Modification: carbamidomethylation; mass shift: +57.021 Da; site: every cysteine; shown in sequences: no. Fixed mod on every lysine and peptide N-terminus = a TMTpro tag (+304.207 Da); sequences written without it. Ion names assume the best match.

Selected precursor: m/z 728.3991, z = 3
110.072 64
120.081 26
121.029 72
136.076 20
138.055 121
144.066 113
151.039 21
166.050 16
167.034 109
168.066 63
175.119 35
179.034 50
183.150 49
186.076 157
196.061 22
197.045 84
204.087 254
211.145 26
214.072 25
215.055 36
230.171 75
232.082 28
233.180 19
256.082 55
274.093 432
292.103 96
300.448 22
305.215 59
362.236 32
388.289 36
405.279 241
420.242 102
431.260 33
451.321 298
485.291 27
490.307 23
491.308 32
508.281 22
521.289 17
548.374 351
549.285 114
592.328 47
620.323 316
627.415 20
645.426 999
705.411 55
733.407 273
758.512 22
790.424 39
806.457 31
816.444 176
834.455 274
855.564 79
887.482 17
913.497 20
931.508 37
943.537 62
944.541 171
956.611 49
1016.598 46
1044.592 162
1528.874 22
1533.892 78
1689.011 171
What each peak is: {"y1": 451.321, "y2": 548.374, "y3": 645.426, "y4": 758.512, "y5": 855.564, "y6": 956.611, "b1": 420.242, "b2": 549.285, "b3": 620.323, "b4": 733.407, "b5": 834.455, "b6": 931.508, "b7": 1044.592, "y3-H2O": 627.415, "b5-H2O": 816.444, "b6-H2O": 913.497, "a2": 521.289, "a3": 592.328, "a4": 705.411, "a5": 806.457, "a7": 1016.598, "ox HexNAc fragment": 138.055, "ox HexNAc fragment": 144.066, "ox HexNAc-2H2O": 168.066, "ox HexNAc-H2O": 186.076, "ox HexNAc": 204.087, "ox NeuAc-H2O": 274.093, "ox NeuAc": 292.103, "Y0": 1689.011, "internal PL-CO": 183.150, "internal PL": 211.145, "tag ion": 305.215}
Assignment: DEAIT(O-HexNAc1NeuAc1)PLPPK, highly likely, 90%
Formula: C84[13C]14H161N15[15N]4O35
Matched intensity: 76%
Bonds covered: 9 of 9
Protein match: Mimecan (OGN, P20774)
Protein's organism: Homo sapiens
Residues the ladder does not order: none

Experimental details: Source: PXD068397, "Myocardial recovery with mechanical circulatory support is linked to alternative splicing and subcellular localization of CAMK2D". The sample was obtained from Homo sapiens. The peptides result from digestion with trypsin. The mass spectrometer was Q Exactive HF-X. Multiply charged fragments may be listed at their singly charged m/z, since the data were charge-deconvoluted.